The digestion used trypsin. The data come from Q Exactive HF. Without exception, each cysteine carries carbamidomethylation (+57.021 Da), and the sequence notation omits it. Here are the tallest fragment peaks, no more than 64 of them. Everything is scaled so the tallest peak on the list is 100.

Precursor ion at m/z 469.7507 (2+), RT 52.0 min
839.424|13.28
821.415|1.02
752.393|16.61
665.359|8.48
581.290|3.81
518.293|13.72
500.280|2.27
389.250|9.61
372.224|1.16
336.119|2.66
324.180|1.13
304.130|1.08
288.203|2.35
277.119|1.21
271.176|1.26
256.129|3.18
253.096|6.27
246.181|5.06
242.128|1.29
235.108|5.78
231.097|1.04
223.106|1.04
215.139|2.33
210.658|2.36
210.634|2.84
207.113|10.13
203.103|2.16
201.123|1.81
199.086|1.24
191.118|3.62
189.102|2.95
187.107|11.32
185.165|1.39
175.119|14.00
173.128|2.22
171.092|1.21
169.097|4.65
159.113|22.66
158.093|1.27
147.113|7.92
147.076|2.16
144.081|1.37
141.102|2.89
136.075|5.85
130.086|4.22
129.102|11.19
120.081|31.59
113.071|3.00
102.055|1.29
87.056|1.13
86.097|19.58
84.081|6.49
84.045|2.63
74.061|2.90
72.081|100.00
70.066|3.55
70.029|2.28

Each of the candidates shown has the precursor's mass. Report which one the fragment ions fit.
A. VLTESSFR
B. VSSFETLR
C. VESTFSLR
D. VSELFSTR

Candidate B.

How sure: firm, 99%
Peak annotations: 72.08 -> immonium V | 74.06 -> immonium T | 84.05 -> immonium E-H2O | 86.10 -> immonium L/I | 102.06 -> immonium E | 120.08 -> immonium F | 158.09 -> y1-NH3 | 159.11 -> a2 | 169.10 -> b2-H2O | 175.12 -> y1 | 187.11 -> b2 | 203.10 -> int(ET-CO) | 207.11 -> int(SF-CO) | 215.14 -> int(TL) | 231.10 -> int(ET) | 235.11 -> int(SF) | 256.13 -> b3-H2O | 271.18 -> y2-NH3 | 277.12 -> int(FE) | 288.20 -> y2 | 324.18 -> y5-H2O^2+ | 372.22 -> y3-NH3 | 389.25 -> y3 | 500.28 -> y4-H2O | 518.29 -> y4 | 665.36 -> y5 | 752.39 -> y6 | 821.42 -> y7-H2O | 839.42 -> y7